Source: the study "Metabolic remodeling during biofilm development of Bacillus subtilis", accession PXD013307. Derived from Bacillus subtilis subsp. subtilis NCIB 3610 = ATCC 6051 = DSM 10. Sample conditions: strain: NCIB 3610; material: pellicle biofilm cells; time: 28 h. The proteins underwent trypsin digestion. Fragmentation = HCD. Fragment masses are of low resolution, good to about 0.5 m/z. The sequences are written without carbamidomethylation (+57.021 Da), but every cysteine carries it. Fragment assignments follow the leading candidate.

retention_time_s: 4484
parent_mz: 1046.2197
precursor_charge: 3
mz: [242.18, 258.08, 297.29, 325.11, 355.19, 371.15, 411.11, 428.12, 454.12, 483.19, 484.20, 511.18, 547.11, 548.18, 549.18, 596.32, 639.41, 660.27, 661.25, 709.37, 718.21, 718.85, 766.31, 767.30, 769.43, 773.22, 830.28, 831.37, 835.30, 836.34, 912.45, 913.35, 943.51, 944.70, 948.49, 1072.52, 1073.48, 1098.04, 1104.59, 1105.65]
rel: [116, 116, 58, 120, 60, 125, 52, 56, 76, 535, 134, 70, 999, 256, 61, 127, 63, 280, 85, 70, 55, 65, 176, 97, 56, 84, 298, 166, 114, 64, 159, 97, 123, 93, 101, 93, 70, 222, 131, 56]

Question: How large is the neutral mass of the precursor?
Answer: The neutral mass is 3135.637 Da, from (m/z − 1.00728) × 3.

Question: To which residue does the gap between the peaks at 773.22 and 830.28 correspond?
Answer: A gap of 57.06 fits glycine (G), residue mass 57.02.

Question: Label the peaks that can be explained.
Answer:
- 547.11: y(5)
- 660.27: y(6) +L
- 773.22: y(7) +L
- 830.28: y(8) +G
- 943.51: y(9) +L
- 1072.52: y(10) +E
- 325.11: b(4)
- 454.12: b(5) +E
- 511.18: b(6) +G
- 639.41: b(7) +K
- 835.30: b(9) +PV
- 948.49: b(10) +L
- 1104.59: b(12) +GV
- 718.85: b(15)^2 +CNG
- 912.45: b(18)^2 +FQI
- 1098.04: b(21)^2 +LQE
- 709.37: b(15)-18^2
- 483.19: a(6)
- 548.18: y(5) iso1
- 661.25: y(6) iso1
- 831.37: y(8) iso1
- 836.34: b(9) iso1
- 944.70: y(9) iso1
- 1073.48: y(10) iso1
- 1105.65: b(12) iso1

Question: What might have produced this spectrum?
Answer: [Gln->pyro-Glu]-QAAAEGKPVLGVCNGFQILQELGLLPGAM[Oxidation]R
Reliability: 0.99

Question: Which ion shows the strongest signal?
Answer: Assignment for m/z 547.11: y(5), i.e. the last 5 residues (PGAMR), charge 1+.